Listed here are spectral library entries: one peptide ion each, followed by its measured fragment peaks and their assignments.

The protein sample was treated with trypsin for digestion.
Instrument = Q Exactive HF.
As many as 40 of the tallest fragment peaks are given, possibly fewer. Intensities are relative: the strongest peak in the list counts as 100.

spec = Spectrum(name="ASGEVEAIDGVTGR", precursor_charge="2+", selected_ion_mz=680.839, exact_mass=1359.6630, peak_mz=[147.112,173.127,175.118,180.101,187.070,187.143,201.122,215.138,229.117,246.155,261.125,274.102,345.139,489.275,604.303,717.387,788.423,802.473,917.465,987.513,1016.533,1100.598], abundance=[12,7,50,52,21,21,22,35,13,13,46,14,23,47,57,36,61,6,100,15,40,22], assignment=["","internal VT-CO","y1","","internal GE","","internal VT","","internal EV","","","internal SGE","b4","y5","y6","y7","y8","","y9","","y10",""])
Estimated confidence: 0.90